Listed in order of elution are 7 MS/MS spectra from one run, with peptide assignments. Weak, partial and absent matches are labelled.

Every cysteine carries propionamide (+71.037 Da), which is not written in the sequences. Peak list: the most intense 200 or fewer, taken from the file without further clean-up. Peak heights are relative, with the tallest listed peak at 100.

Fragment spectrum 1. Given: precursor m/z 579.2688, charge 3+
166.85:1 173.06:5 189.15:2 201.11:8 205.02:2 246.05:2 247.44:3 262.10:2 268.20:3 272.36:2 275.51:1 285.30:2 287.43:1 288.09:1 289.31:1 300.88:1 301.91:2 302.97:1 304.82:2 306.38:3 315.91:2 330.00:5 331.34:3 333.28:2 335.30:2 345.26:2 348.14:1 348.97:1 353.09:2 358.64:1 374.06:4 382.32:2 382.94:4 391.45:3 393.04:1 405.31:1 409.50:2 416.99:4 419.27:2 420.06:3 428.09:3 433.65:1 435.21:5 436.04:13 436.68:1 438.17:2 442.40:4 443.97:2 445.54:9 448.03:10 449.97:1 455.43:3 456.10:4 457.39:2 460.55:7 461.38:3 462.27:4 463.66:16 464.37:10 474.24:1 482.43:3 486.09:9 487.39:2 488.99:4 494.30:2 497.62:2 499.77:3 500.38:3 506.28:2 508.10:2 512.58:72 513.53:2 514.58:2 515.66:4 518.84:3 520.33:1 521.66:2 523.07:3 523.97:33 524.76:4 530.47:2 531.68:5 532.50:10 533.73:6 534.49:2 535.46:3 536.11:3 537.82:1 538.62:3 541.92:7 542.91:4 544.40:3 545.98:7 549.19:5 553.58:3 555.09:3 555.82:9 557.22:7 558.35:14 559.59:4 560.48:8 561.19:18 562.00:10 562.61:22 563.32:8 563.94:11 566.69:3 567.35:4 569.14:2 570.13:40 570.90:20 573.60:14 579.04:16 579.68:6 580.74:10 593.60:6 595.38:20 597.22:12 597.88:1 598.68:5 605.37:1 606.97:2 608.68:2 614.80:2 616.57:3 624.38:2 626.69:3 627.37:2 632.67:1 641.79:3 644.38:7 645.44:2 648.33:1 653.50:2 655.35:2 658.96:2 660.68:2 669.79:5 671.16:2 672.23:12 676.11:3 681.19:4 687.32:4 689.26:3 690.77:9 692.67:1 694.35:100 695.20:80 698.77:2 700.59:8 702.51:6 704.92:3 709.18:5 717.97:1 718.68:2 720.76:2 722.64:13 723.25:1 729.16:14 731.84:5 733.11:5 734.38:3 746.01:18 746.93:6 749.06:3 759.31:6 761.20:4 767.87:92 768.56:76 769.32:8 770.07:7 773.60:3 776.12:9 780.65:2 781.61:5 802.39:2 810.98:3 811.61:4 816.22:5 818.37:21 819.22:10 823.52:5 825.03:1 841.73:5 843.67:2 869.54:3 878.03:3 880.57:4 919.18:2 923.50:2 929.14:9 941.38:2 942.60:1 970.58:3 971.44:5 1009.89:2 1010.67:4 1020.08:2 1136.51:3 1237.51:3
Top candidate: VTFPEDYHQEDVAGK isolated at M+1
Confidence: high, 99%
Peaks accounted for:
694.35,y12^2+
767.87,y13^2+
512.58,y13^3+
523.97,y9^2+
818.37,y14^2+
672.23,b11-H2O^2+ or b6-NH3
201.11,b2
689.26,b6

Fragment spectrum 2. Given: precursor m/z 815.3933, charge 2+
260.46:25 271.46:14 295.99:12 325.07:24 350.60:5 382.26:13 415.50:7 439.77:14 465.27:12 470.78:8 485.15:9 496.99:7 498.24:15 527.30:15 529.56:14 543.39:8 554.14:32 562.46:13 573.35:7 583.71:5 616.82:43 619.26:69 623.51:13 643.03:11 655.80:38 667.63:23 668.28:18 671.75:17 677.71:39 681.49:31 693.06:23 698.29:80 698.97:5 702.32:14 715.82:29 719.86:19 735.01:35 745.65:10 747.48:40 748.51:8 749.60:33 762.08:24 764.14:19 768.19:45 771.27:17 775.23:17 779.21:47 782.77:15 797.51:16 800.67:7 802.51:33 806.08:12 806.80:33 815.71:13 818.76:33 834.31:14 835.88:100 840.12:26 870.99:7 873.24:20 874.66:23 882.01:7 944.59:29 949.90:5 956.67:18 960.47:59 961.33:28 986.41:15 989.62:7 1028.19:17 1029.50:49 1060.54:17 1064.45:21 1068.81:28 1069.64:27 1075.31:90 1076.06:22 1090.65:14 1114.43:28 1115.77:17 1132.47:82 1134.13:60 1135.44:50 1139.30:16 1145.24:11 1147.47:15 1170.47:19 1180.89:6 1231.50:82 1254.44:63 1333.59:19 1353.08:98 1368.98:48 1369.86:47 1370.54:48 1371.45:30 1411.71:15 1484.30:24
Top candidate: SFYVGDNVKEDDIK isolated at M+1
Confidence: high, 99%
Peaks accounted for:
1075.31,y9
1231.50,y11
1132.47,y10
698.29,y12^2+
619.26,y5
1254.44,b11
960.47,y8
747.48,y6
554.14,b5
1114.43,y10-H2O
961.33,y8 isotope
771.27,y13^2+
1139.30,b10
806.08,prec-H2O^2+
748.51,y6 isotope

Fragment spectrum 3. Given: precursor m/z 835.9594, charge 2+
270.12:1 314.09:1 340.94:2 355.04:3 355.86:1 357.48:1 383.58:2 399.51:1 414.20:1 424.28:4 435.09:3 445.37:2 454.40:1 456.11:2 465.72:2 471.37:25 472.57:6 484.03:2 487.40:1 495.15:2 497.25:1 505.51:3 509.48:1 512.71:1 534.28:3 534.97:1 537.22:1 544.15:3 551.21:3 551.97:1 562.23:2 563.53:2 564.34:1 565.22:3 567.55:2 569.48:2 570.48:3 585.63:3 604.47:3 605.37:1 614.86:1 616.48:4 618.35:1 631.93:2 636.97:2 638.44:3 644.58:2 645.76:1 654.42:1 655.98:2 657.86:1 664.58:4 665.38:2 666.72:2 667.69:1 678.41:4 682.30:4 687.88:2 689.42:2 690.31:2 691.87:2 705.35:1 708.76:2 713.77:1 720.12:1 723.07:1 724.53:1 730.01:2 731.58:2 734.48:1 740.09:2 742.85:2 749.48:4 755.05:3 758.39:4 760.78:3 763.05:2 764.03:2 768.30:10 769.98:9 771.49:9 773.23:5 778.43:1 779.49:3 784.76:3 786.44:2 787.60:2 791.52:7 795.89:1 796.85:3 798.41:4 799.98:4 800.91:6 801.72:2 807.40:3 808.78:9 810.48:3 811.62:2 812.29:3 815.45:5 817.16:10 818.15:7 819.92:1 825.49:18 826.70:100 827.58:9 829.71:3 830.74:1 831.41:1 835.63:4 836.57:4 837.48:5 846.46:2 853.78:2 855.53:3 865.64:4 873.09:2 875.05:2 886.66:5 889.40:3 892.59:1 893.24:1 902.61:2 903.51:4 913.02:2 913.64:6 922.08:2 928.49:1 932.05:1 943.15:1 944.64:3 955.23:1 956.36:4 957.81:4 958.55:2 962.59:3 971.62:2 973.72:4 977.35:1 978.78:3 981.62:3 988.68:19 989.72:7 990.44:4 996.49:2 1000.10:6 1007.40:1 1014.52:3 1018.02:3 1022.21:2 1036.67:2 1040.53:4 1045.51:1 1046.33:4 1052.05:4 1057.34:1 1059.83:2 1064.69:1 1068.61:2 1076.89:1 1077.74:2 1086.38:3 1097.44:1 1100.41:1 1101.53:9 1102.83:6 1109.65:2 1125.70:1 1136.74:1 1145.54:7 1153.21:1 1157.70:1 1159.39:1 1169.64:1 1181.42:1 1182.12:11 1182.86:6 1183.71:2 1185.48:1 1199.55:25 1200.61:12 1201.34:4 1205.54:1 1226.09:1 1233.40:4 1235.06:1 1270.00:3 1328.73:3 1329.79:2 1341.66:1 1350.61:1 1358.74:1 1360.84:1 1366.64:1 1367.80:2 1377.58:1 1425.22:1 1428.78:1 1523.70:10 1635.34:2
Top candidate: GQGVQVIYGPTVPNIK isolated at M+1
Confidence: fairly high, 90%
Peaks accounted for:
826.70,prec-H2O^2+
1199.55,b12
471.37,y4
988.68,y9
825.49,y8
768.30,y7
1523.70,b15
1101.53,y10
989.72,y9 isotope
472.57,y4 isotope
682.30,b7
1328.73,y12
1329.79,y12 isotope

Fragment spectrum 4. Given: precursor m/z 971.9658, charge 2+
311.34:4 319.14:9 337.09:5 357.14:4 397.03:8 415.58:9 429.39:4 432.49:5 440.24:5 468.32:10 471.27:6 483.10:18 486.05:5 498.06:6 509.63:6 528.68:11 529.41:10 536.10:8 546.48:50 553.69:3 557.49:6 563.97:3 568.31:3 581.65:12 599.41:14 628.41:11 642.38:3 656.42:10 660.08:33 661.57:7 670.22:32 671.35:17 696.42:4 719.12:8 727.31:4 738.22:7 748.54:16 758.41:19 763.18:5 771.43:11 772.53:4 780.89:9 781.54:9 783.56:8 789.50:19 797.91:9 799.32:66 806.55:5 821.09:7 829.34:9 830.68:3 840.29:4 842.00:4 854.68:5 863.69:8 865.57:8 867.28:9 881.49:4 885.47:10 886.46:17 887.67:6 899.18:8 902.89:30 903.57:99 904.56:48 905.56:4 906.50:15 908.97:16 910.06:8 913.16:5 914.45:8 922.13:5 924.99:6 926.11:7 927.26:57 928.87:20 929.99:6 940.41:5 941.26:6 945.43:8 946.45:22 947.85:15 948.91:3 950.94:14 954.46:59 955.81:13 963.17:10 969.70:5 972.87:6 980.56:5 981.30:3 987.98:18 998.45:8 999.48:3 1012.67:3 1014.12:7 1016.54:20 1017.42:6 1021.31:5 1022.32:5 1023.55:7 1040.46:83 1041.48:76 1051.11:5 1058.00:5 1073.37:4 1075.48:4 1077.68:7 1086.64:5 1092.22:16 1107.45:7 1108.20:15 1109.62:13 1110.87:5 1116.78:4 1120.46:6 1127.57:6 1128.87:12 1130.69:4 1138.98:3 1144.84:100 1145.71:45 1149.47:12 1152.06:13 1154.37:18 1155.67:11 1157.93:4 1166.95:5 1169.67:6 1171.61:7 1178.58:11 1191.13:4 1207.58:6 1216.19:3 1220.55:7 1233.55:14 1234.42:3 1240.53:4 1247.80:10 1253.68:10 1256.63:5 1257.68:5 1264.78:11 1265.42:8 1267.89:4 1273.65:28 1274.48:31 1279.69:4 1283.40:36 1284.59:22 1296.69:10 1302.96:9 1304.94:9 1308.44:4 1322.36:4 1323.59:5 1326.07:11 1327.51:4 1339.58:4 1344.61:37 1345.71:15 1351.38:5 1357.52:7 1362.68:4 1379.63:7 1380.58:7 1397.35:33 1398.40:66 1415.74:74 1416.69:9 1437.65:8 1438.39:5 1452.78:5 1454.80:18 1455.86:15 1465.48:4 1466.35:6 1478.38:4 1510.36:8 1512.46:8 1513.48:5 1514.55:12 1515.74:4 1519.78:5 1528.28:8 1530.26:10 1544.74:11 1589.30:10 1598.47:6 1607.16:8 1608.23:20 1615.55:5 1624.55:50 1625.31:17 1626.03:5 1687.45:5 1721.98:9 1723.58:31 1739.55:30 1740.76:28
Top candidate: N[Deamidated]GIELAAEQINENGGIDGK
Confidence: high, 98%
Peaks accounted for:
1144.84,y11
903.57,y9
1040.46,b10
1415.74,y14
799.32,b8
927.26,b9
1624.55,b16
546.48,y6
904.56,y9 isotope
1145.71,y11 isotope
1344.61,y13
1283.40,b12
1397.35,b13
660.08,y7
670.22,b7
1739.55,b17
1273.65,y12
1284.59,b12 isotope
1016.54,y10
789.50,y8
1454.80,b14
1154.37,b11
671.35,b7 isotope
1455.86,b14 isotope
1345.71,y13 isotope
599.41,b6
771.43,a8 or y8-H2O
963.17,prec-H2O^2+
1416.69,y14 isotope
829.34,y16^2+
319.14,y3
1265.42,b12-H2O
1437.65,b14-NH3
397.03,b4-H2O
998.45,y10-H2O
1380.58,b13-NH3
1379.63,b13-H2O
471.27,y5-H2O
1017.42,y10 isotope
1327.51,y13-NH3

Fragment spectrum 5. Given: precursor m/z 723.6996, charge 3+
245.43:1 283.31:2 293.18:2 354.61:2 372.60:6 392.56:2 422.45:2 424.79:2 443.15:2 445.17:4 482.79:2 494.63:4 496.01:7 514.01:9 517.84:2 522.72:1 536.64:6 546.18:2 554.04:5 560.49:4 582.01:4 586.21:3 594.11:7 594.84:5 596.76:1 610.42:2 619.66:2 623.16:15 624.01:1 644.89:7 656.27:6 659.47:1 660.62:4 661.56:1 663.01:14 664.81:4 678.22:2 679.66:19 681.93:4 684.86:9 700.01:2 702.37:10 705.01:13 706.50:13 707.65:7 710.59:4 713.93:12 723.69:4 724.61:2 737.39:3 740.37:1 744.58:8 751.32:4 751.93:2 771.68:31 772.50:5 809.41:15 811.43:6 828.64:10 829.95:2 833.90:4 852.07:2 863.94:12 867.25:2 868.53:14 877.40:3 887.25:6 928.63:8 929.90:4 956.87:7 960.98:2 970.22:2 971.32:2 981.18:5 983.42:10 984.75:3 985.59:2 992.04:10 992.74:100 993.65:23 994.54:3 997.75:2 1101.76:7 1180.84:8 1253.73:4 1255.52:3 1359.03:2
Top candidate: AIEEAIALIGQ[Deamidated]ADEHLM[Oxidation]EAK
Confidence: fairly high, 85%
Peaks accounted for:
992.74,y18^2+
771.68,y14^2+
679.66,y12^2+
623.16,y11^2+
863.94,y16^2+
828.64,y15^2+
514.01,b5
928.63,y17^2+
811.43,b8
594.84,y10^2+
443.15,b4

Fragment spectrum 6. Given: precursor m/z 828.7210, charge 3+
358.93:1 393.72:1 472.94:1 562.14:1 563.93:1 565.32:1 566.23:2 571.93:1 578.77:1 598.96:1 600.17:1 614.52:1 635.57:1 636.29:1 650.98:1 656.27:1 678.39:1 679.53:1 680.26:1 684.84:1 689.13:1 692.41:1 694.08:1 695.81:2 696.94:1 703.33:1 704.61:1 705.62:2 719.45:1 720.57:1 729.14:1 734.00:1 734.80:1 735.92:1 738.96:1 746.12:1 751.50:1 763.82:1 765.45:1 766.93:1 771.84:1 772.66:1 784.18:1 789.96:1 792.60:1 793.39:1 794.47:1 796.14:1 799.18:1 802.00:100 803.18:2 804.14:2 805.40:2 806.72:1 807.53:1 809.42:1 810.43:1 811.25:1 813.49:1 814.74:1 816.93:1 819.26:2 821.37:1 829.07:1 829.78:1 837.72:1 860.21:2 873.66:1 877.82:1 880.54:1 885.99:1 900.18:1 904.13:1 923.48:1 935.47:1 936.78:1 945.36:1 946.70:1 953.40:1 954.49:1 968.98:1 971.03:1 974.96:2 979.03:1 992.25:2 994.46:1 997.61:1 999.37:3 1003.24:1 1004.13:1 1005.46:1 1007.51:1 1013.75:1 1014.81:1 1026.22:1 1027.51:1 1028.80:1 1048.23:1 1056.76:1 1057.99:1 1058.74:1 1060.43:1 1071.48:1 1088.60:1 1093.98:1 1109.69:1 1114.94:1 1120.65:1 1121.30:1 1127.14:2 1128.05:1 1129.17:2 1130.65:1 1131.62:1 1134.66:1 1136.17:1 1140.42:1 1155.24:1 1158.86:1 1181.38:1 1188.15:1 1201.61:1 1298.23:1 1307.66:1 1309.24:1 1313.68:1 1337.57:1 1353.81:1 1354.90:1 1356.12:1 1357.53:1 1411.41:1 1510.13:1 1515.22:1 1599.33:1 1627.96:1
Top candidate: unassigned

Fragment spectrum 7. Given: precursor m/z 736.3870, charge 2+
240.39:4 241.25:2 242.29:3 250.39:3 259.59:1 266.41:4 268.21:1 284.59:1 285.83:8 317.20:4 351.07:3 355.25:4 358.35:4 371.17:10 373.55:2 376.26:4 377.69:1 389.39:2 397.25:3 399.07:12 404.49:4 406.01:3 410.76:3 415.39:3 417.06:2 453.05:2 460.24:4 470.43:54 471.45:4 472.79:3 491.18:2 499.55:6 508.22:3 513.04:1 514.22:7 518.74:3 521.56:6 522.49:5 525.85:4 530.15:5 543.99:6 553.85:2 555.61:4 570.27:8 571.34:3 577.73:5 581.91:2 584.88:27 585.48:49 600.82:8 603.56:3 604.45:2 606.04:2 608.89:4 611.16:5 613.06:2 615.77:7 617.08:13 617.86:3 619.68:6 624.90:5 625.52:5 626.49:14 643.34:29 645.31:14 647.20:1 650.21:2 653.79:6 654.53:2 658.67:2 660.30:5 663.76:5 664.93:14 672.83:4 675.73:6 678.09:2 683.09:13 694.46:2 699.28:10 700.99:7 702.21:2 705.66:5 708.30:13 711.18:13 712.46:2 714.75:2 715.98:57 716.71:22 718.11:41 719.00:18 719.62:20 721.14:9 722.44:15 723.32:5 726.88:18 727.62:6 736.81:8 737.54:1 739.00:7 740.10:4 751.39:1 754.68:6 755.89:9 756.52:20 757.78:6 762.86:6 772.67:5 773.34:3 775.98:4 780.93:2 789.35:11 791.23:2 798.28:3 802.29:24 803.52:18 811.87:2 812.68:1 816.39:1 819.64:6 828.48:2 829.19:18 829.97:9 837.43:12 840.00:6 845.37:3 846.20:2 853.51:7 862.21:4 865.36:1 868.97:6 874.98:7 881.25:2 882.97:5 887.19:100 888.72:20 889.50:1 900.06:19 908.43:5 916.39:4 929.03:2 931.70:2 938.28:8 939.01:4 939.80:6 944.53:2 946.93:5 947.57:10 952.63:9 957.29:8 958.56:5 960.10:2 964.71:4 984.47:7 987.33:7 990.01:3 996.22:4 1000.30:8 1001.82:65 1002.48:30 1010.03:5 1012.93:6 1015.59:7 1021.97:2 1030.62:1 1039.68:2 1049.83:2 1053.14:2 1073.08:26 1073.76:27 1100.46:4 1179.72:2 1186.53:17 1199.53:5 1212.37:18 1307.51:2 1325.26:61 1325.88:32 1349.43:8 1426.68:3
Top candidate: DAVIDEIMDPILK
Confidence: high, 99%
Peaks accounted for:
887.19,b8
715.98,y6
470.43,y4
585.48,y5
1325.88,b12
1002.48,b9
643.34,b6
1073.76,y9
756.52,b7
1212.37,b11
1186.53,y10
399.07,b4
699.28,y6-NH3
371.17,a4
514.22,b5
984.47,b9-H2O
958.56,y8
355.25,y3-H2O
471.45,y4 isotope

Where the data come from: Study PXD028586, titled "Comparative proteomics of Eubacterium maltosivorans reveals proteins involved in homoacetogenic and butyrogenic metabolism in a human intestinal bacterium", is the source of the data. Species: Eubacterium maltosivorans. Cells harvested at late exponential phase; in-stage-tip preparation with DTT reduction, acrylamide alkylation, on-tip trypsin digestion on C18 membranes; nanoLC-MS/MS on an LTQ-Orbitrap XL. Experimental condition: material: cells; time: late exponential phase. The protease used was trypsin. Fragmented by CID. Fragment tolerance: 0.5 m/z.